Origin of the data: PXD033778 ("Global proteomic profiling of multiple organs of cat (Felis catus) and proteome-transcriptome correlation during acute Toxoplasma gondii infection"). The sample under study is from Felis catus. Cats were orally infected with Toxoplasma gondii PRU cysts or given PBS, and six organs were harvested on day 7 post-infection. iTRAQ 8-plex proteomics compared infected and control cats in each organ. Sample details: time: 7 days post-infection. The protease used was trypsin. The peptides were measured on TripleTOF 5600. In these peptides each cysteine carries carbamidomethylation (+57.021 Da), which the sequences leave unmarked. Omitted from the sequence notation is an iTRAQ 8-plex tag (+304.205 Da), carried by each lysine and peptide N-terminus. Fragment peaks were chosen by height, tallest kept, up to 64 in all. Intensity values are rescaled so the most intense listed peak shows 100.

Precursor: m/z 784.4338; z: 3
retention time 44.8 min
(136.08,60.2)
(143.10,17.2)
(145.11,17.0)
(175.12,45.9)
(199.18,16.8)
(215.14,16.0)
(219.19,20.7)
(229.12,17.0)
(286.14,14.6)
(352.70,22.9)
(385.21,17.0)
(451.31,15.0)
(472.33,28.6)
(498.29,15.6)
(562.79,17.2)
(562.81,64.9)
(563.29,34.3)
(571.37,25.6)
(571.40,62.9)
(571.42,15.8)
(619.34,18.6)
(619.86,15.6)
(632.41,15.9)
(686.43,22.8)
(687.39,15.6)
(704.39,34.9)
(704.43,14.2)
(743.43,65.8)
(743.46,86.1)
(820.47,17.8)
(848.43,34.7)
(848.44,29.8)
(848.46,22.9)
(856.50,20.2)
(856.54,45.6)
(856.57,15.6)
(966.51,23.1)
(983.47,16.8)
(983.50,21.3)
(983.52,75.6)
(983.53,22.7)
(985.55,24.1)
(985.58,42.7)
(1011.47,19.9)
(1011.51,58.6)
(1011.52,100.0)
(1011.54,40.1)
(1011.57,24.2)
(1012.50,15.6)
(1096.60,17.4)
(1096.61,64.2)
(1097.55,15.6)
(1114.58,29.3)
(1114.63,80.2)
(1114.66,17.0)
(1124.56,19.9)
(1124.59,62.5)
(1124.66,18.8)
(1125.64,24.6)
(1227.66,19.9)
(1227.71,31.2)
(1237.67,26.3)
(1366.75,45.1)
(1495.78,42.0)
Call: RQDSGYLIEEIGDVLLAR
Confidence: confident, 99%
PTMs: only the fixed ones
Calculated monoisotopic mass: 2350.2799 Da
Explained intensity: 50%
Protein: Rho guanine nucleotide exchange factor 1 (ARHGEF1, A0ABI7ZHQ3)
Protein positions: 562-579
Taxon: Felis catus
Observed mass: 2350.280 Da
Peak annotations:
Imm-Y	136.08
y1	175.12
IGD internal	286.14
b3^2	352.70
IGDV internal	385.21
y4	472.33
b7^2	562.81
y5	571.40
b8^2	619.34
y6	686.43
b3-17	687.39
b3	704.39
y7	743.43
b5	848.44
y8	856.54
a6	983.52
y9	985.55
b6	1011.51
y10-18	1096.60
y10	1114.63
b7	1124.59
y11	1227.71
b8	1237.67
b9	1366.75
b10	1495.78